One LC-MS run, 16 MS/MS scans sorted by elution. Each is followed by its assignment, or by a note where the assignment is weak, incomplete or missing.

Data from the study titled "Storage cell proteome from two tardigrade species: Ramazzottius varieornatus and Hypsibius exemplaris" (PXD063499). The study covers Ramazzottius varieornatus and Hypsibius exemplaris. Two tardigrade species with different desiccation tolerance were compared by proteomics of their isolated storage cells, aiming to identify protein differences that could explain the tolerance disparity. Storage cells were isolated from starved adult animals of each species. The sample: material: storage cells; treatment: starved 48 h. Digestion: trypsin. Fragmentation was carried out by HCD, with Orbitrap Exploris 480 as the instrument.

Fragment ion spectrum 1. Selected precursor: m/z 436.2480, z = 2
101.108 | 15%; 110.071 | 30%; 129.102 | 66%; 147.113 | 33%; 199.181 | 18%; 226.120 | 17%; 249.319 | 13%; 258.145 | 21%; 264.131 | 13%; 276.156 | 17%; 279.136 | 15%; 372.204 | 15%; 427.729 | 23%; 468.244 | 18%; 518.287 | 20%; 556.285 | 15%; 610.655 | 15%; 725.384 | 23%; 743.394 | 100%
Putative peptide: KD[Dehydrated]ELKEK
Confidence in the match: likely
Other possibilities: KDE[Dehydrated]LKEK - unlikely
Neutral mass: 870.481 Da
Fragment assignments for the first candidate: 101.108 is a1+, 129.102 is y1-H2O+, 147.113 is y1+, 226.120 is b2+, 258.145 is y2-H2O+, 276.156 is y2+, 372.204 is y6++, 427.729 is precursor-NH3++, 468.244 is b4+, 725.384 is b6+, 743.394 is y6+

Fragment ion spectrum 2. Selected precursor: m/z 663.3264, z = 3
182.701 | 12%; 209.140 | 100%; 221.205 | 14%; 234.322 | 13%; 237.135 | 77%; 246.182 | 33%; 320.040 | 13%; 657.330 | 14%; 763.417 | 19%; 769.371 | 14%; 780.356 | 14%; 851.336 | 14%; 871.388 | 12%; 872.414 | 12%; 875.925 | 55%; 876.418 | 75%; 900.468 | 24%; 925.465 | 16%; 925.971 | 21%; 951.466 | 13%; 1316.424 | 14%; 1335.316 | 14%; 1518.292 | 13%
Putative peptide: HVVDAQGNEHHSVTTEVK picked at isotope +1
Confidence in the match: probable
Modified residues: none | Elemental formula: C83H131N27O30 | Calculated monoisotopic mass: 1985.9555 Da | Neutral mass: 1986.957 Da (M+1 peak) | Order not fixed by the main ion series: V3-H10, S12-E16, V17-K18
Fragment assignments: 209.140 is a2+, 237.135 is b2+, 246.182 is y2+, 763.417 is y7+, 871.388 is b16++, 875.925 is y16++, 876.418 is y16++ isotope, 900.468 is y8+, 925.465 is y17++, 925.971 is y17++ isotope

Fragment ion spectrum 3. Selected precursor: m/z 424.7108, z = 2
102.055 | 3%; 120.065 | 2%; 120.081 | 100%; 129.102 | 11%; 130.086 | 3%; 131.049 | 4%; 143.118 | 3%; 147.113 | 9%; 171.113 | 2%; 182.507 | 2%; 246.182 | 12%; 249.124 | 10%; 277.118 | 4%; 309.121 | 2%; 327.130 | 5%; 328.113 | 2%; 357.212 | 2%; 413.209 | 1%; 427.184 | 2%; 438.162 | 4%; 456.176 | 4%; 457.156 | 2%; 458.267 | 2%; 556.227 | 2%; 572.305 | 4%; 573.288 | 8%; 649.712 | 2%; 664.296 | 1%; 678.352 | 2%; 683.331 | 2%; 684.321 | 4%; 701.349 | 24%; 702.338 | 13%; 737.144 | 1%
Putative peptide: FENTE[Dehydrated]VK
Confidence in the match: possible
Other possibilities: FENT[Dehydrated]EVK - unlikely
Neutral mass: 847.407 Da
Fragment assignments for the first candidate: 102.055 is immonium E, 120.081 is immonium F, 129.102 is y1-H2O+, 130.086 is y1-NH3+, 147.113 is y1+, 246.182 is y2+, 249.124 is a2+, 277.118 is b2+, 309.121 is internal NTE[Dehydrated]-H2O, 327.130 is internal NTE[Dehydrated], 357.212 is y3+, 456.176 is internal ENTE[Dehydrated], 572.305 is y5+, 683.331 is y6-H2O+, 684.321 is y6-NH3+, 701.349 is y6+

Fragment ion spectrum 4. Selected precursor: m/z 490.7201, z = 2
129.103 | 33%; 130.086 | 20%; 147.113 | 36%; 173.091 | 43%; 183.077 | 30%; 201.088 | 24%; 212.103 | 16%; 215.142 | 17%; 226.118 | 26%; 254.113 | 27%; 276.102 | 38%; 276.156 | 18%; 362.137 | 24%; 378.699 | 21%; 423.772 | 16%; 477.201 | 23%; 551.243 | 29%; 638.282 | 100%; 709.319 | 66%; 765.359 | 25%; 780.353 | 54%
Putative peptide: EAAASGW[Dioxidation]EK
Confidence in the match: probable
Modified residues: dioxidation on W7 | Elemental formula: C41H61N11O17 | Calculated monoisotopic mass: 979.4247 Da | Neutral mass: 979.426 Da | Order not fixed by the main ion series: E1-A2, G6-W7
Fragment assignments: 129.103 is y1-H2O+, 130.086 is y1-NH3+, 147.113 is y1+, 173.091 is a2+, 183.077 is b2-H2O+, 201.088 is b2+, 254.113 is b3-H2O+, 276.156 is y2+, 477.201 is y3-NH3+, 551.243 is y4+, 638.282 is y5+, 709.319 is y6+, 780.353 is y7+

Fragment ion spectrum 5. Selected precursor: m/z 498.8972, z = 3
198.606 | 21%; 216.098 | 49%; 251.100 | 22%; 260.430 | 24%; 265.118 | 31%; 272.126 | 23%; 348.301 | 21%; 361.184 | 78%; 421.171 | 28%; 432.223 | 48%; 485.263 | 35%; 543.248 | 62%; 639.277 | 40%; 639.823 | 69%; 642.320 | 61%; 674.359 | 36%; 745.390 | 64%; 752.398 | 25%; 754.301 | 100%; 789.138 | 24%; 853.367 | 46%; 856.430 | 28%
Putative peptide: KGDNQVVDYN[Deamidated]GER
Confidence in the match: probable
Modified residues: deamidation on N10 | Elemental formula: C61H95N19O25 | Calculated monoisotopic mass: 1493.6747 Da | Neutral mass: 1493.670 Da | Order not fixed by the main ion series: K1-Q5, Y9-N10, G11-R13
Fragment assignments: 272.126 is b5++, 361.184 is y3+, 543.248 is b5+, 639.277 is y5+, 642.320 is b6+, 754.301 is y6+, 853.367 is y7+, 856.430 is b8+

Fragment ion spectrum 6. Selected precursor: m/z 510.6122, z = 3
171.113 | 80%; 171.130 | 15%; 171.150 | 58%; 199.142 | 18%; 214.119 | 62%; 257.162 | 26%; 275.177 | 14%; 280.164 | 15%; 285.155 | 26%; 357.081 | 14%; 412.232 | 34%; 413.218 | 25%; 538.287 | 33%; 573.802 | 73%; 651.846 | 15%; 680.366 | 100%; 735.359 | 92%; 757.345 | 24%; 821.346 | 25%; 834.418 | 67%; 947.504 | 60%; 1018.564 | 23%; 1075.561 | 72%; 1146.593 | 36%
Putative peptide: AVGGVAGALVGHEHQK
Confidence in the match: confident
Modified residues: none | Elemental formula: C66H108N22O20 | Calculated monoisotopic mass: 1528.8110 Da | Neutral mass: 1528.815 Da | Order not fixed by the main ion series: A1-V2, G7-A8, G11-E13, Q15-K16
Fragment assignments: 171.113 is b2+, 214.119 is internal VGG, 257.162 is y2-H2O+, 275.177 is y2+, 285.155 is b4+, 412.232 is y3+, 538.287 is y10++, 573.802 is y11++, 651.846 is y13++, 680.366 is y14++, 735.359 is y6+, 834.418 is y7+, 947.504 is y8+, 1075.561 is y10+, 1146.593 is y11+

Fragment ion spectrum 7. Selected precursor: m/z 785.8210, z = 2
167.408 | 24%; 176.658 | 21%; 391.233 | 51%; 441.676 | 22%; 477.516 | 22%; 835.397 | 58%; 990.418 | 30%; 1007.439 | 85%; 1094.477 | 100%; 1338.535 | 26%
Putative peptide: SGSDESGDGSEGNPFK picked at isotope +1
Confidence in the match: probable
Modified residues: none | Elemental formula: C62H92N18O30 | Calculated monoisotopic mass: 1568.6227 Da | Neutral mass: 1569.627 Da (M+1 peak) | Order not fixed by the main ion series: S1-S3, D4-E5, G7-D8, G9-N13, P14-K16
Fragment assignments: 391.233 is y3+, 835.397 is y8+, 990.418 is y10-NH3+, 1007.439 is y10+, 1094.477 is y11+, 1338.535 is y13+

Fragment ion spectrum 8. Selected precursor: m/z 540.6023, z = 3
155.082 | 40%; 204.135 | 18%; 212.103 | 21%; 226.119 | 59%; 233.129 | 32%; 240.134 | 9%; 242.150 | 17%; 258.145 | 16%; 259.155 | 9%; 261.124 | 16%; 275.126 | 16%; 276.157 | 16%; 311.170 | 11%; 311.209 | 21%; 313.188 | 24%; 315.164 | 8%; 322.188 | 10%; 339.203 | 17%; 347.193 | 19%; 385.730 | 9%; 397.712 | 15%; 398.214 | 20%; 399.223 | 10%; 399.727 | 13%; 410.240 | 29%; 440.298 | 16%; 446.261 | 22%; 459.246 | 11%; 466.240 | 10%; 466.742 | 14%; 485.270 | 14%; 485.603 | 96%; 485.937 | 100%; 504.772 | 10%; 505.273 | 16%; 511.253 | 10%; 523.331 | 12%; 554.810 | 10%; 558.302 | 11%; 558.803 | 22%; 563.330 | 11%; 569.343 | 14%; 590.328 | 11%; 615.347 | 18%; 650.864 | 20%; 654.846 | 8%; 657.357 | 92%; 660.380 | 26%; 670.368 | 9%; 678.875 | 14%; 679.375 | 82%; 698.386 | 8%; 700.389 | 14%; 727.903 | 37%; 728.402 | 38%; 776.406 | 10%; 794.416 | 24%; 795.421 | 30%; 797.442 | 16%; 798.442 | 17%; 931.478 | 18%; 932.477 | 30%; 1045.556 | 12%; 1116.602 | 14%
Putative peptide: VRALEESN[Ammonia-loss]YELEGK
Confidence in the match: unlikely
Neutral mass: 1618.785 Da
Fragment assignments: 204.135 is y2+, 315.164 is y3-H2O+, 440.298 is b4+, 446.261 is y4+, 569.343 is b5+, 698.386 is b6+

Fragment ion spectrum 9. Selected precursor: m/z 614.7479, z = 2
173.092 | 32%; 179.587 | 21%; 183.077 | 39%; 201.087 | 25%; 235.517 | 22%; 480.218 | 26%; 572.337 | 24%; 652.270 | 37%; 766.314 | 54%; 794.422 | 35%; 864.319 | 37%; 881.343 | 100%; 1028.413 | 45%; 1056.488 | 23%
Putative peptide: EAFDNGDW[Dioxidation]SR
Confidence in the match: probable
Modified residues: dioxidation on W8 | Elemental formula: C51H69N15O21 | Calculated monoisotopic mass: 1227.4792 Da | Neutral mass: 1227.481 Da | Order not fixed by the main ion series: E1-A2, G6-D7, W8-R10
Fragment assignments: 173.092 is a2+, 183.077 is b2-H2O+, 201.087 is b2+, 480.218 is y3+, 652.270 is y5+, 766.314 is y6+, 864.319 is y7-NH3+, 881.343 is y7+, 1028.413 is y8+

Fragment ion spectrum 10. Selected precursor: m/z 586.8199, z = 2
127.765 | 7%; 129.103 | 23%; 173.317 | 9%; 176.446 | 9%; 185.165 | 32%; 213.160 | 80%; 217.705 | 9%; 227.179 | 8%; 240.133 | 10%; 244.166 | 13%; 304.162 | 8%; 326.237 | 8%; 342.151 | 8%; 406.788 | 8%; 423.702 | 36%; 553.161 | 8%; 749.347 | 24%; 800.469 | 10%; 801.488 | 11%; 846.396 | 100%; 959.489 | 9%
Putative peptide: IVIPSASAEER picked at isotope +1
Confidence in the match: likely
Neutral mass: 1171.625 Da (M+1 peak)
Fragment assignments: 185.165 is a2+, 213.160 is b2+, 304.162 is y2+, 423.702 is y8++, 749.347 is y7+, 846.396 is y8+, 959.489 is y9+

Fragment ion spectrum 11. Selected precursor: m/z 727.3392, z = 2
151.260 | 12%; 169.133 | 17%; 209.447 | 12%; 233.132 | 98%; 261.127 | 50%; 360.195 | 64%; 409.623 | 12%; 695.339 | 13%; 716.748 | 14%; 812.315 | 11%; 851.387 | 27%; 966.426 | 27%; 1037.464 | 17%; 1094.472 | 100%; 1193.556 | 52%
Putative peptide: M[Oxidation]LVGADSAAW[Dioxidation]QEK
Confidence in the match: unlikely
Neutral mass: 1452.664 Da
Fragment assignments: 233.132 is a2+, 261.127 is b2+, 360.195 is b3+, 695.339 is precursor-CH4SO++, 851.387 is y7+, 966.426 is y8+, 1037.464 is y9+, 1094.472 is y10+, 1193.556 is y11+

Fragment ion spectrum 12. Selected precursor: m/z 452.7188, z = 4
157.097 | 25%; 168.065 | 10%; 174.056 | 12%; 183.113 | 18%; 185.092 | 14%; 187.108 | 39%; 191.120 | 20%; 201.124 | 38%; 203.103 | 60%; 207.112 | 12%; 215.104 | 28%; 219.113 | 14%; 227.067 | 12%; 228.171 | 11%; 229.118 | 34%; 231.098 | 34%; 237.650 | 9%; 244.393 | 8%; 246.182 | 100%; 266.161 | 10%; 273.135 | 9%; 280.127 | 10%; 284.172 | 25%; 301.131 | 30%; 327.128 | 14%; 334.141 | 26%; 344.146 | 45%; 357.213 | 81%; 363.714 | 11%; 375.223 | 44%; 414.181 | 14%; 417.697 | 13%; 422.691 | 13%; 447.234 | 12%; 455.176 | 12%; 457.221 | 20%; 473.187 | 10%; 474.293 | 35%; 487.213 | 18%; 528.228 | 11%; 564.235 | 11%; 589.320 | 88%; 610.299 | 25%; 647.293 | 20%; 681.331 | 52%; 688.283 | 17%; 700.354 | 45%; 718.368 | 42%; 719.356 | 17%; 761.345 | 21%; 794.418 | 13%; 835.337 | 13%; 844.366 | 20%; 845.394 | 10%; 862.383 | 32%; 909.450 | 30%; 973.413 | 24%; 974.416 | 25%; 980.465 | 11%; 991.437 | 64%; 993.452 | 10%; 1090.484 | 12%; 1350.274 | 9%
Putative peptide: GVYHW[Trp->Kynurenin]NTEVEDVEVK
Confidence in the match: probable
Modified residues: oxidation to kynurenine on W5 | Elemental formula: C80H118N20O28 | Calculated monoisotopic mass: 1806.8424 Da | Neutral mass: 1806.846 Da | Order not fixed by the main ion series: G1-V2, Y3-H4, V14-K15
Fragment assignments: 157.097 is b2+, 187.108 is internal DV-CO, 201.124 is internal EV-CO, 203.103 is internal TE-CO, 215.104 is internal DV, 228.171 is y2-H2O+, 229.118 is internal EV, 231.098 is internal TE, 237.650 is y4++, 246.182 is y2+, 273.135 is internal YH-CO, 301.131 is internal YH, 344.146 is internal VED, 357.213 is y3-H2O+, 375.223 is y3+, 422.691 is b7-H2O++, 457.221 is b4+, 473.187 is internal EVED, 474.293 is y4+, 487.213 is b8-H2O++, 589.320 is y5+, 647.293 is b5+, 700.354 is y6-H2O+, 718.368 is y6+, 761.345 is b6+, 844.366 is b7-H2O+, 862.383 is b7+, 973.413 is b8-H2O+, 974.416 is b8-NH3+, 991.437 is b8+, 1090.484 is b9+

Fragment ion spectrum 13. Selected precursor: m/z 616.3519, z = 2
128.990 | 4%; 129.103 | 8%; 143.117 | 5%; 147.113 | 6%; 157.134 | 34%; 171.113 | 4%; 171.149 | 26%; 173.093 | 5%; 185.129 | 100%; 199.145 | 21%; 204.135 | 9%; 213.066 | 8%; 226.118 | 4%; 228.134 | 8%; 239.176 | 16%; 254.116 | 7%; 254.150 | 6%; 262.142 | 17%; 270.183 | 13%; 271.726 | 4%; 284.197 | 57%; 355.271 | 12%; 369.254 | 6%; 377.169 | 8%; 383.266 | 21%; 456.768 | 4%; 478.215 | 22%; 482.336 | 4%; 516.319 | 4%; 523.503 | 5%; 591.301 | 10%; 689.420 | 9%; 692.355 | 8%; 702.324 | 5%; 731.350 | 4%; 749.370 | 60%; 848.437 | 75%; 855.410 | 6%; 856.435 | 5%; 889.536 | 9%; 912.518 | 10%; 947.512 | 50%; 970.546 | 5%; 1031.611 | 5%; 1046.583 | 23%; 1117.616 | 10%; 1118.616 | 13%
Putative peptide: IAVVVGTITDDK picked at isotope +1
Confidence in the match: confident
Modified residues: none | Elemental formula: C54H95N13O19 | Calculated monoisotopic mass: 1229.6867 Da | Neutral mass: 1230.689 Da (M+1 peak) | Order not fixed by the main ion series: none
Fragment assignments: 129.103 is y1-H2O+, 143.117 is internal AV-CO, 147.113 is y1+, 157.134 is a2+, 171.113 is internal AV, 171.149 is internal VV-CO, 185.129 is b2+, 199.145 is internal VV, 262.142 is y2+, 270.183 is internal AVV, 284.197 is b3+, 355.271 is a4+, 369.254 is internal AVVV, 377.169 is y3+, 383.266 is b4+, 478.215 is y4+, 482.336 is b5+, 591.301 is y5+, 692.355 is y6+, 731.350 is y7-H2O+, 749.370 is y7+, 848.437 is y8+, 947.512 is y9+, 1046.583 is y10+, 1117.616 is y11+, 1118.616 is y11+ isotope

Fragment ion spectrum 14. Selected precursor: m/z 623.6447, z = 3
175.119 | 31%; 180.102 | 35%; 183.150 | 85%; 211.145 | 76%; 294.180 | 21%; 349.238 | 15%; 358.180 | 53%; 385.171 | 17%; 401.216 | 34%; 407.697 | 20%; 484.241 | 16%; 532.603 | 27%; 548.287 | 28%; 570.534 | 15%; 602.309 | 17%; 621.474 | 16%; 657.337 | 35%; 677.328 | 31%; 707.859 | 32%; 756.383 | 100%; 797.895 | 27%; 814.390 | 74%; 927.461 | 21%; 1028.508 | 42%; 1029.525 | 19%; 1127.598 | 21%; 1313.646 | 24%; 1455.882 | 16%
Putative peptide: PLM[Oxidation]PTGEVTIHEFPER
Confidence in the match: confident
Modified residues: oxidation on M3 | Elemental formula: C83H129N21O26S | Calculated monoisotopic mass: 1867.9138 Da | Neutral mass: 1867.912 Da | Order not fixed by the main ion series: P1-L2, G6-E7, P14-E15
Fragment assignments: 175.119 is y1+, 183.150 is a2+, 211.145 is b2+, 294.180 is b3-CH4SO+, 358.180 is b3+, 385.171 is internal PTGE, 401.216 is y3+, 407.697 is y6++, 484.241 is internal PTGEV, 548.287 is y4+, 657.337 is y11++, 677.328 is y5+, 707.859 is y12++, 756.383 is y13++, 814.390 is y6+, 927.461 is y7+, 1028.508 is y8+, 1127.598 is y9+, 1313.646 is y11+

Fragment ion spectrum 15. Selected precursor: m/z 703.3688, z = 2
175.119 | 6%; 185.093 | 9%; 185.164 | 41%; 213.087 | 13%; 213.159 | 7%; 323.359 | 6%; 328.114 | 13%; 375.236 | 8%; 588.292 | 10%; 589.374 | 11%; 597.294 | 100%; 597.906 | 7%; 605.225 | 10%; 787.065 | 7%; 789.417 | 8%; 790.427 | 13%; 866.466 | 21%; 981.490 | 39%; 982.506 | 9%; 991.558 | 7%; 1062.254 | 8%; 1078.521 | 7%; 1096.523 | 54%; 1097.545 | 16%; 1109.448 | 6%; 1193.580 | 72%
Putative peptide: VLPDDYNTLTVR
Confidence in the match: confident
Modified residues: none | Elemental formula: C62H100N16O21 | Calculated monoisotopic mass: 1404.7249 Da | Neutral mass: 1404.723 Da | Order not fixed by the main ion series: V1-L2, Y6-N7, T8-L9, T10-V11
Fragment assignments: 175.119 is y1+, 185.093 is internal PD-CO, 185.164 is a2+, 213.087 is internal PD, 213.159 is b2+, 328.114 is internal PDD, 375.236 is y3+, 588.292 is y10-H2O++, 589.374 is y5+, 597.294 is y10++, 866.466 is y7+, 981.490 is y8+, 1078.521 is y9-H2O+, 1096.523 is y9+, 1193.580 is y10+

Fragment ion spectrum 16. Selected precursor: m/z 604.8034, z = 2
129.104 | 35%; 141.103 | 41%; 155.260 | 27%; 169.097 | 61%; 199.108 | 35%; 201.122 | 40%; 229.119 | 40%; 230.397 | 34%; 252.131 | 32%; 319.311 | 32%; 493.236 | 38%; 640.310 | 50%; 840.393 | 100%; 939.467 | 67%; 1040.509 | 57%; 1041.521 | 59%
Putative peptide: APTVAEFGAW[Dioxidation]K
Confidence in the match: probable
Modified residues: dioxidation on W10 | Elemental formula: C56H81N13O17 | Calculated monoisotopic mass: 1207.5873 Da | Neutral mass: 1207.592 Da | Order not fixed by the main ion series: A1-P2, A5-E6, G8-K11
Fragment assignments: 129.104 is y1-H2O+, 141.103 is a2+, 169.097 is b2+, 199.108 is internal PT, 201.122 is internal TV, 252.131 is b3-H2O+, 493.236 is y4+, 640.310 is y5+, 840.393 is y7+, 939.467 is y8+, 1040.509 is y9+, 1041.521 is y9+ isotope